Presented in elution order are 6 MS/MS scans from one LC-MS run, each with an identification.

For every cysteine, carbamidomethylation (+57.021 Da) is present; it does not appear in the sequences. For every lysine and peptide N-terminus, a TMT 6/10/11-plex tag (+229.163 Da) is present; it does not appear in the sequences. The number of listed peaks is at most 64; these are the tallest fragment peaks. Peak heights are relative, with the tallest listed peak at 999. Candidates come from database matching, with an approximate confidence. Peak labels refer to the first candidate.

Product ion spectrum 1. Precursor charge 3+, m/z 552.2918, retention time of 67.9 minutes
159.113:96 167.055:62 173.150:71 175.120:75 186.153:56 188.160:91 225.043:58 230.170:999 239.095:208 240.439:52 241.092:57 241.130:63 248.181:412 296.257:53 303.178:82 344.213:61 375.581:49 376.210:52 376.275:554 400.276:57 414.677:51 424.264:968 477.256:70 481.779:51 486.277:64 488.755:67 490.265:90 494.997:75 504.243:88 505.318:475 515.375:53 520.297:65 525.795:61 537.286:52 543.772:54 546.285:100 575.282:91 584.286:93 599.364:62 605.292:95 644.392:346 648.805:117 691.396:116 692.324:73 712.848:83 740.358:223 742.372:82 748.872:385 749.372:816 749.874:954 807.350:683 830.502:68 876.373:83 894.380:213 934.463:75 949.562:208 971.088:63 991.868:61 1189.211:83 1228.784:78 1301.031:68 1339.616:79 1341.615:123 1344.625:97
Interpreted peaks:
ion	m/z
tag ion	230.170
b1	344.213
y1	376.275
y5(2+)	424.264
y6(2+)	481.779
b2	504.243
y2	505.318
parent-NH3(3+)	546.285
b8(2+)	575.282
b3	605.292
y3-NH3	644.392
b4	692.324
b5	807.350
b6-H2O	876.373
b6	894.380
Likeliest peptide: NCTSDSVREK selected as M+1
Probability: 0.99
Theoretical neutral mass: 1652.8558 Da
From protein: Focal adhesion kinase 1 (PTK2, Q05397)
Protein's organism: Homo sapiens

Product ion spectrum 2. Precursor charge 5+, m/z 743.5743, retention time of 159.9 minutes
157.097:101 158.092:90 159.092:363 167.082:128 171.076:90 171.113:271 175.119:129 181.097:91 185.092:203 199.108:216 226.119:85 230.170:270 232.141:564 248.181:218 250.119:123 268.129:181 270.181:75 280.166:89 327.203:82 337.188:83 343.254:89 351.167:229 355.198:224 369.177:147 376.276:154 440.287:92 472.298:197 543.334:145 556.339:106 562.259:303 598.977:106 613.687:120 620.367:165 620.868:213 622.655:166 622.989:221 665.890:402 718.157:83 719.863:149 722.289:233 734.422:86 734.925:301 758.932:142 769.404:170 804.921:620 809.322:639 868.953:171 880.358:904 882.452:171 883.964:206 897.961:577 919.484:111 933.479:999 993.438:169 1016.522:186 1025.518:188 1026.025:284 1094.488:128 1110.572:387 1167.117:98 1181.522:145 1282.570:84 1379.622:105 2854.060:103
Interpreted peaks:
ion	m/z
int. PS-CO	157.097
y1-NH3	158.092
imm. W	159.092
int. PS-H2O	167.082
int. VA	171.113
y1	175.119
int. PT-H2O	181.097
int. PS	185.092
int. PT	199.108
tag ion	230.170
y2	232.141
b1	343.254
int. PSIG	355.198
b2	472.298
b3	543.334
y5	562.259
b13(3+)	598.977
b14(3+)	622.655
b14(3+) M+1	622.989
b10(2+)	719.863
y6	722.289
b11(2+)	769.404
b12(2+)	804.921
y7	809.322
y8	880.358
b6	882.452
b13(2+)	897.961
b14(2+)	933.479
y9	993.438
b16-H2O(2+)	1016.522
b16(2+)	1025.518
b16(2+) M+1	1026.025
y10	1094.488
b18(2+)	1110.572
b19(2+)	1167.117
y11	1181.522
y12	1282.570
y13	1379.622
Likeliest peptide: LEAHSDWVRDVAWAPSIGLPTSTIASCSQDGR selected as M+2
Probability: 0.99
Theoretical neutral mass: 3710.8314 Da
From protein: Protein SEC13 homolog (SEC13, P55735)
Protein's organism: Homo sapiens

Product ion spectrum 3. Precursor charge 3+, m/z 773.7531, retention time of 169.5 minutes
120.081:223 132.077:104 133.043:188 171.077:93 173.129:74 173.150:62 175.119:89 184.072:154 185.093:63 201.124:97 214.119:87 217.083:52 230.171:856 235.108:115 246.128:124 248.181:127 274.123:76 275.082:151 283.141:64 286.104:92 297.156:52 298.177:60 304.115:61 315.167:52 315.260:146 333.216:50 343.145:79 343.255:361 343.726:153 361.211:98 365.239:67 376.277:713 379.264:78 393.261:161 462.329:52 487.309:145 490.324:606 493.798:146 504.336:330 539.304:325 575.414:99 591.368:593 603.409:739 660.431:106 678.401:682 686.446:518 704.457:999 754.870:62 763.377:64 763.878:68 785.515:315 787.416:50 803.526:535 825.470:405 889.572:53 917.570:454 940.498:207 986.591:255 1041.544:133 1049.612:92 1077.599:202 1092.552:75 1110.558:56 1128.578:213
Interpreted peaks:
ion	m/z
imm. F	120.081
imm. C(cam)	133.043
int. TV-CO	173.129
int. TV	201.124
int. VN	214.119
int. TD	217.083
tag ion	230.171
int. FS	235.108
int. CL-CO	246.128
int. CL	274.123
int. NC	275.082
int. STD-H2O	286.104
int. TVN-H2O	297.156
int. STD	304.115
int. TVN	315.167
a1	315.260
b1	343.255
y1	376.277
a2	462.329
y2-NH3	487.309
b2	490.324
y2	504.336
a3	575.414
y3	591.368
b3	603.409
y4	678.401
b4-H2O	686.446
b4	704.457
b5-H2O	785.515
b5	803.526
y5	825.470
a6	889.572
b6	917.570
y6	940.498
y7	1041.544
a7	1049.612
b7	1077.599
y8-H2O	1110.558
y8	1128.578
Likeliest peptide: IFITVNCLSTDFSSQK selected as M+1
Probability: 0.99
Theoretical neutral mass: 2317.2394 Da
From protein: Grainyhead-like protein 2 homolog (GRHL2, Q6ISB3)
Protein's organism: Homo sapiens

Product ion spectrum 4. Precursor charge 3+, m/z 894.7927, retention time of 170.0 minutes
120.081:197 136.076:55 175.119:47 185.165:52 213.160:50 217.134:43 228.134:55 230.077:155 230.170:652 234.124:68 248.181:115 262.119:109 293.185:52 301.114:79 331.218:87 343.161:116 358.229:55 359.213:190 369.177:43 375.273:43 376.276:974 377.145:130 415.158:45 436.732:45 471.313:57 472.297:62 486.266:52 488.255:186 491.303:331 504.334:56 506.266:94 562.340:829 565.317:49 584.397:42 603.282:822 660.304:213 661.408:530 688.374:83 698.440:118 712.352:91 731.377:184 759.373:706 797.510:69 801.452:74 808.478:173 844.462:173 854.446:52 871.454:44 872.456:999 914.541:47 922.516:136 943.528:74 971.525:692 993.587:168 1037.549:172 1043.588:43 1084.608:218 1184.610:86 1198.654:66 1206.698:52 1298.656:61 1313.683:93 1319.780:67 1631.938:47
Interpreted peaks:
ion	m/z
imm. F	120.081
int. VL-CO	185.165
int. VL	213.160
int. LN	228.134
int. ND	230.077
tag ion	230.170
int. NF-CO	234.124
int. NF	262.119
int. NDA	301.114
a1	331.218
int. LND	343.161
b1	359.213
y1	376.276
int. NFD	377.145
int. NDAN	415.158
b2	488.255
y2	491.303
y3	562.340
b3	603.282
b4	660.304
y4	661.408
a5	731.377
b5	759.373
y5	808.478
a6	844.462
b6-H2O	854.446
b6	872.456
y6	922.516
a7	943.528
b7	971.525
y7	1037.549
b8	1084.608
y8	1184.610
b9	1198.654
y9	1298.656
b10	1313.683
Likeliest peptide: EEN[Deamidated]GVLVLNDANFDNFVADK
Probability: 0.99
Theoretical neutral mass: 2681.3590 Da
From protein: Protein disulfide-isomerase A4 (PDIA4, P13667)
Protein's organism: Homo sapiens

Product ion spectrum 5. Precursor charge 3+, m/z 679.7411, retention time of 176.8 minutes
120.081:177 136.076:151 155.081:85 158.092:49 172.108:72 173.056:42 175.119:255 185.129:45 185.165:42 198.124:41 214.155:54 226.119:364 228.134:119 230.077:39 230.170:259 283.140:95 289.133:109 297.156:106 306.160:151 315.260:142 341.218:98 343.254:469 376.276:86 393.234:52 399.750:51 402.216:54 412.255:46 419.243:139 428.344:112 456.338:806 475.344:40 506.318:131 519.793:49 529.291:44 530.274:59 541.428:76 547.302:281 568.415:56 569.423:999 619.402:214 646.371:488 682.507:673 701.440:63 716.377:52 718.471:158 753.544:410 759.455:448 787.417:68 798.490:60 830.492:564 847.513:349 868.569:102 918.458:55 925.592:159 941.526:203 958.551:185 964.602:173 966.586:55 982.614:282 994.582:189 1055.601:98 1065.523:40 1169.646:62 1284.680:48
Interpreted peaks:
ion	m/z
int. GP	155.081
y1-NH3	158.092
int. N[Deamidated]G	173.056
y1	175.119
int. LA	185.129
int. PQ-CO	198.124
int. PQ	226.119
int. VQ	228.134
int. N[Deamidated]GG	230.077
tag ion	230.170
int. GPQ	283.140
y2-NH3	289.133
int. PQA	297.156
y2	306.160
a1	315.260
int. LVQ	341.218
b1	343.254
y3-NH3	402.216
int. QALV	412.255
y3	419.243
a2	428.344
b2	456.338
y9-NH3(2+)	519.793
y4-H2O	529.291
y4-NH3	530.274
a3	541.428
y4	547.302
b3	569.423
y5	646.371
b4	682.507
b5	753.544
y6	759.455
y7	830.492
b6	868.569
b7	925.592
y8-NH3	941.526
y8	958.551
b8-H2O	964.602
b8	982.614
y9	1055.601
y11	1169.646
y12	1284.680
Likeliest peptide: LIILAN[Deamidated]GGPQALVQIMR
Probability: 0.99
Theoretical neutral mass: 2036.2019 Da
From protein: Junction plakoglobin (JUP, P14923)
Protein's organism: Homo sapiens

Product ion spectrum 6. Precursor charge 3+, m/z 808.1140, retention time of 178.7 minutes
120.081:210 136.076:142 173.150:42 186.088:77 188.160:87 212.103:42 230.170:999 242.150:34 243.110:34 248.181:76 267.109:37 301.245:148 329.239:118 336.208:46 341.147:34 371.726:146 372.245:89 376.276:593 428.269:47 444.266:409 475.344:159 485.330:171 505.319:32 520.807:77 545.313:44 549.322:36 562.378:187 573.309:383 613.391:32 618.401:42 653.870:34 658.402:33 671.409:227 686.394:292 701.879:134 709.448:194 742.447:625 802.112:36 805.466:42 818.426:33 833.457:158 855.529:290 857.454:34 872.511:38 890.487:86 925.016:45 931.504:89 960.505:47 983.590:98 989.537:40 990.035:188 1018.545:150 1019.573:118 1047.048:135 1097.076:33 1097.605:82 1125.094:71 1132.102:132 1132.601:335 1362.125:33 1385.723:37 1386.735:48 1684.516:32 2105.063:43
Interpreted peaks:
ion	m/z
imm. F	120.081
imm. Y	136.076
int. GQ	186.088
tag ion	230.170
int. QL	242.150
a1	301.245
b1	329.239
y1	376.276
b2	444.266
y2	475.344
a3	545.313
y3	562.378
b3	573.309
a4	658.402
b4	686.394
b10(2+)	701.879
y4	709.448
parent-NH3(3+)	802.112
a5	805.466
b5	833.457
y5	872.511
b6	890.487
y13(2+)	925.016
y14(2+)	989.537
y14(2+) M+1	990.035
b7	1018.545
y6	1019.573
y15(2+)	1047.048
b10-NH3	1385.723
b10-NH3 M+1	1386.735
Likeliest peptide: VDEIFGQLRDFYFSVK selected as M+1
Probability: 0.99
Theoretical neutral mass: 2420.3146 Da
From protein: H/ACA ribonucleoprotein complex subunit 1 (GAR1, Q9NY12)
Protein's organism: Homo sapiens

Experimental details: Derived from Homo sapiens. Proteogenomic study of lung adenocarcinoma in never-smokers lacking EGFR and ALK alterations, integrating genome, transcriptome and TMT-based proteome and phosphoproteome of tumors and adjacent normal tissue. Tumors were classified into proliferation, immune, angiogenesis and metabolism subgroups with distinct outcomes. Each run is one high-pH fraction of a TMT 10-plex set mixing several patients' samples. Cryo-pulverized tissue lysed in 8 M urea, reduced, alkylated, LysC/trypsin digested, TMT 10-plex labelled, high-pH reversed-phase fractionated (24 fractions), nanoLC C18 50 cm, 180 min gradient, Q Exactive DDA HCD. Recorded for this sample: material: lung tissue; clinical group: never-smoker lung adenocarcinoma without EGFR or ALK alteration; extract: tryptic peptides, high-pH reversed-phase fraction, global proteome; fraction: 3. The protein sample was treated with trypsin for digestion. Fragmentation by HCD; spectra measured on Q Exactive.